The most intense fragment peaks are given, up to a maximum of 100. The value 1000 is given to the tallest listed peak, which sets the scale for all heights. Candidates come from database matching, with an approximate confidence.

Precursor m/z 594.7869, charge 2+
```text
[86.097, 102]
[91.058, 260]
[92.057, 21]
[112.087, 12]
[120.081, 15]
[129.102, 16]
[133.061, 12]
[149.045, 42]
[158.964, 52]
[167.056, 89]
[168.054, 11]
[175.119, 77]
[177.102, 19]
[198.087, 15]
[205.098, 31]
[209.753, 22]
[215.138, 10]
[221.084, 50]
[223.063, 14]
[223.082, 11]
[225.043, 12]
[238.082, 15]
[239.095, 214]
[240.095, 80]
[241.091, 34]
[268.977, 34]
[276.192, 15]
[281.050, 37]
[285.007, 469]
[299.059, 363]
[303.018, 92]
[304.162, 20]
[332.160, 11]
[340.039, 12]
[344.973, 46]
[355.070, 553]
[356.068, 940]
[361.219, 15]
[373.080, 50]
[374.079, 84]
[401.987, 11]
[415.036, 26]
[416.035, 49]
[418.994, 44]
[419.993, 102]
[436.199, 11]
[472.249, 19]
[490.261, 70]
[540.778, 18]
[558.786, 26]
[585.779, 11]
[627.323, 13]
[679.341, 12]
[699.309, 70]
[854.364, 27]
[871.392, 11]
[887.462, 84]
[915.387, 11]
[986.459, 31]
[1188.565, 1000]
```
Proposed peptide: GFLPFDESVR with a sodium ion in place of a proton (+21.982 Da) (unlocalised), probability 0.40; alternatively something else, probability 0.60
Measured neutral mass: 1187.559 Da
Peak labels:
- immonium L/I, 86.097
- immonium R-NH3, 112.087
- immonium F, 120.081
- y1, 175.119
- a2, 177.102
- b2, 205.098
- y3, 361.219
- y7^2+, 436.199
- y4-H2O, 472.249
- y4, 490.261
- parent-H2O^2+, 585.779
- b6, 699.309
- y7-NH3, 854.364
- y7, 871.392
- b8, 915.387
- parent, 1188.565

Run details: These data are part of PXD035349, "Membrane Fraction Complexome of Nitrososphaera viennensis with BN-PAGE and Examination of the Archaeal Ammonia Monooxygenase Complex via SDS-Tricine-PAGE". In terms of species, the sample is from Nitrososphaera viennensis EN76. Conditions of this sample: strain: EN76; material: membrane fraction; medium: freshwater medium with ammonium chloride and pyruvate; setting: continuous bioreactor culture; extract: n-dodecyl-beta-D-maltoside solubilised membrane proteins, gel bands. Digestion was done with trypsin. The instrument was Q Exactive HF. These are deconvoluted peaks, so an ion of higher charge, the precursor included, can appear at its 1+ m/z.